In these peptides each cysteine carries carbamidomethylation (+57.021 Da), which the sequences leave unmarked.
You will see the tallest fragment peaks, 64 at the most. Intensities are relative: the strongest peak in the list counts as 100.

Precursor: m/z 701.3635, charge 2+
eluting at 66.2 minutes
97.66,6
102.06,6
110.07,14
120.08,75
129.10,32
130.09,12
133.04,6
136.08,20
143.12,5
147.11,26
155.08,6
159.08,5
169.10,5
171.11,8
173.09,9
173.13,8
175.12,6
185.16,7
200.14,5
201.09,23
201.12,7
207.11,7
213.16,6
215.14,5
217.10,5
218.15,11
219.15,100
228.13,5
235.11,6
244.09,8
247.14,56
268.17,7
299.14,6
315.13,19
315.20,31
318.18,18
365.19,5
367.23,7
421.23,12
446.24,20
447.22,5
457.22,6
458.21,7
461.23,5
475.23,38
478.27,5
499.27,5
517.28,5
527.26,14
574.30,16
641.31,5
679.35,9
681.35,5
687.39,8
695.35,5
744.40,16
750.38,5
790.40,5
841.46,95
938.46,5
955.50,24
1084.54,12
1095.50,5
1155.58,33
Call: no reliable match
Measured neutral mass: 1400.712 Da

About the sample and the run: The sample was digested using trypsin. Fragmentation was carried out by HCD, with Q Exactive Plus as the instrument.